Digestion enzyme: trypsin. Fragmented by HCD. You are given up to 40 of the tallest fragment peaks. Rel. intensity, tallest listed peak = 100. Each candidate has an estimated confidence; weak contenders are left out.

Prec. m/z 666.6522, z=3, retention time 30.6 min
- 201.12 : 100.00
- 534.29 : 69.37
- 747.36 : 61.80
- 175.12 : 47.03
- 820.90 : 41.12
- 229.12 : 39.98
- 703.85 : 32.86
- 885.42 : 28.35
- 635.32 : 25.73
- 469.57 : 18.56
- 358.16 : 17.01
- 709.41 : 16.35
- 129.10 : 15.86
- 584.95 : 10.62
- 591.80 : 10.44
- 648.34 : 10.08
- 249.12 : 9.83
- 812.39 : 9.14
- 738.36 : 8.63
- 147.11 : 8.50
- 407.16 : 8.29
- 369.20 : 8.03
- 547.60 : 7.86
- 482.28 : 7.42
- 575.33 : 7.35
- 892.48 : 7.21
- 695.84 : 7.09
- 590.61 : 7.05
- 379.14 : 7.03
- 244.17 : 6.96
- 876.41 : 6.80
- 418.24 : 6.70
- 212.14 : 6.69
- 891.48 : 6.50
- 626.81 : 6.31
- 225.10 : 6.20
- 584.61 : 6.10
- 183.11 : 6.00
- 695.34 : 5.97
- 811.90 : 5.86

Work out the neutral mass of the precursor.
1996.935 Da, where the mass equals 3 times (m/z − 1.00728).

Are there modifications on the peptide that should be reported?
No modifications to list.

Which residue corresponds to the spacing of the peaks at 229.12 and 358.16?
The spacing comes out at 129.04. That corresponds to glutamate (E), residue mass 129.04.

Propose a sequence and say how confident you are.
DLEFSHSDSRDQVIGHR
Est. probability: 0.99

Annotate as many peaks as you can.
175.12 (y1), 201.12 (a2), 225.10 (SH internal), 229.12 (b2), 358.16 (b3), 369.20 (y3), 482.28 (y4), 534.29 (y9++), 547.60 (y14+++), 590.61 (y15+++), 591.80 (y10++), 626.81 (y11-NH3++), 635.32 (y11++), 695.34 (y12-NH3++), 695.84 (y12-NH3++ isotope), 703.85 (y12++), 709.41 (y6), 738.36 (y13-H2O++), 747.36 (y13++), 811.90 (y14-H2O++), 812.39 (y14-NH3++), 820.90 (y14++), 876.41 (y15-H2O++), 885.42 (y15++)